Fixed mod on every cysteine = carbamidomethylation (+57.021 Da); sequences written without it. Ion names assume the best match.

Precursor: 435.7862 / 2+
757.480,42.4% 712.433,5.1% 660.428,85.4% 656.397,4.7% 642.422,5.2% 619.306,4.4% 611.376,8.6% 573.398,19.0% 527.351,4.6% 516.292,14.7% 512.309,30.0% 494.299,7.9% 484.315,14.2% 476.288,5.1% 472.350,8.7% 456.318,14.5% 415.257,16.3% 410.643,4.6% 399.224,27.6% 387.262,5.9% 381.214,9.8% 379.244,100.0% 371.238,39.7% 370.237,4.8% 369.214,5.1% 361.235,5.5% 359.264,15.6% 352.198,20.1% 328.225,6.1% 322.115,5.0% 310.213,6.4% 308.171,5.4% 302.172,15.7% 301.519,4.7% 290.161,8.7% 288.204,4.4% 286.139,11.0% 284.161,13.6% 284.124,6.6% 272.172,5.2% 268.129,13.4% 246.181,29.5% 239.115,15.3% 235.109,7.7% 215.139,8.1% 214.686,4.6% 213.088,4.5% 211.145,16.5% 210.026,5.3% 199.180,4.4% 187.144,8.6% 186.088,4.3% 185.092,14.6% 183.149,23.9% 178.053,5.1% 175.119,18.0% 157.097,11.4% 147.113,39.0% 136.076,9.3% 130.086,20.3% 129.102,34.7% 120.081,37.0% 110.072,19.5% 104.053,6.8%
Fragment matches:
y1-H2O 129.102
y1-NH3 130.086
y1 147.113
b3-H2O 284.161
b3 302.172
LPV internal 310.213
y3 359.264
y7-H2O++ 370.237
y7++ 379.244
a4 387.262
STLP internal 399.224
b4 415.257
y4 456.318
a5 484.315
b5-H2O 494.299
b5 512.309
b6 611.376
y7 757.480
Candidates:
- LSTLPVLK (firm, 98%)
Calculated mass: 869.5586 Da; Mass error: -0.9 ppm; Matched intensity: 42%; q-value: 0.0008; Observed mass: 869.558 Da; Order not fixed by the main ion series: S2-T3

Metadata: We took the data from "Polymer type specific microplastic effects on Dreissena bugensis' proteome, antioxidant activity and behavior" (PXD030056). Source organism: Dreissena rostriformis bugensis. Experimental condition: material: digestive gland. The protein sample was treated with trypsin for digestion. Acquisition was done on Q Exactive HF-X.